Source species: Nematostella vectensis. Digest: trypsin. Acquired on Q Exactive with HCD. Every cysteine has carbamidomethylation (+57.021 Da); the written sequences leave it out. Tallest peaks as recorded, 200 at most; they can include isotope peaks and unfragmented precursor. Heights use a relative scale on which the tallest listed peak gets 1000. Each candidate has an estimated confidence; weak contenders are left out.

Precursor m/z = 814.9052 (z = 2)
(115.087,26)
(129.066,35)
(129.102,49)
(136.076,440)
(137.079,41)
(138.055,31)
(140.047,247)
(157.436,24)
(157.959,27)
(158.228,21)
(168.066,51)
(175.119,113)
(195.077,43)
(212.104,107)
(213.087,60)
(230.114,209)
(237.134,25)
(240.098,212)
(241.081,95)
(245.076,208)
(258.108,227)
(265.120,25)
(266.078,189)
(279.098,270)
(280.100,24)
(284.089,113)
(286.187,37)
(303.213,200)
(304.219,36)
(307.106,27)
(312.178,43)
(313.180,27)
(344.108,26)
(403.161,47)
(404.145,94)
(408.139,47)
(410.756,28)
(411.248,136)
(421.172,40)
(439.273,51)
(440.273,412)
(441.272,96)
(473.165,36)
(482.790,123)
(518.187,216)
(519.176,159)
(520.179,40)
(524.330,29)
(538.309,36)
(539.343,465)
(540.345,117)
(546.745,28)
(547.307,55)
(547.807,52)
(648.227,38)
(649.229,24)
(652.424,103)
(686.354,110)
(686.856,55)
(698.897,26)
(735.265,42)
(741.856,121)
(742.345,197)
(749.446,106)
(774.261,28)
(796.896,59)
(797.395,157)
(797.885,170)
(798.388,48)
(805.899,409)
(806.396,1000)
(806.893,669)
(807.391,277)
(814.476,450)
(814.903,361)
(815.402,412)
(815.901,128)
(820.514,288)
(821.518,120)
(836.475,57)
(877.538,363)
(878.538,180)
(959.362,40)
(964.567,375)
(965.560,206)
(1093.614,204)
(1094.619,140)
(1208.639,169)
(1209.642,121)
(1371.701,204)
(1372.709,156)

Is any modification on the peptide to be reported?
No modifications to list.

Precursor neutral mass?
1627.796 Da, found by subtracting 1.00728 from the m/z and multiplying the difference by 2.

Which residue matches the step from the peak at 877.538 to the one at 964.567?
Taking the difference yields 87.029, in agreement with serine (S), residue mass 87.032.

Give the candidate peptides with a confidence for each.
1) QEYDESGPAIVHRK	99%

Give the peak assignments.
m/z 129.102: y1-H2O
m/z 136.076: Imm-Y
m/z 137.079: Imm-Y 13C
m/z 230.114: a2
m/z 237.134: VH internal
m/z 240.098: b2-H2O
m/z 241.081: b2-NH3
m/z 245.076: DE internal
m/z 258.108: b2
m/z 279.098: YD internal
m/z 280.100: YD internal 13C
m/z 286.187: y2-NH3
m/z 303.213: y2
m/z 304.219: y2 13C
m/z 403.161: b3-H2O
m/z 404.145: b3-NH3
m/z 408.139: EYD internal
m/z 410.756: y7^2
m/z 421.172: b3
m/z 439.273: y8^2
m/z 440.273: y3
m/z 441.272: y3 13C
m/z 482.790: y9^2
m/z 518.187: b4-H2O
m/z 519.176: b4-NH3
m/z 520.179: b4-NH3 13C
m/z 538.309: y10-H2O^2
m/z 539.343: y4
m/z 540.345: y4 13C
m/z 547.307: y10^2
m/z 547.807: y10^2 13C
m/z 652.424: y5
m/z 686.354: y12^2
m/z 686.856: y12^2 13C
m/z 741.856: b13^2
m/z 805.899: parent-H2O^2
m/z 806.396: parent-NH3^2
m/z 806.893: parent-NH3^2 13C
m/z 807.391: parent-NH3^2 13C2
m/z 814.903: parent^2
m/z 815.402: parent^2 13C
m/z 815.901: parent^2 13C2
m/z 820.514: y7
m/z 821.518: y7 13C
m/z 877.538: y8
m/z 878.538: y8 13C
m/z 964.567: y9
m/z 1093.614: y10
m/z 1094.619: y10 13C
m/z 1208.639: y11
m/z 1209.642: y11 13C
m/z 1371.701: y12
m/z 1372.709: y12 13C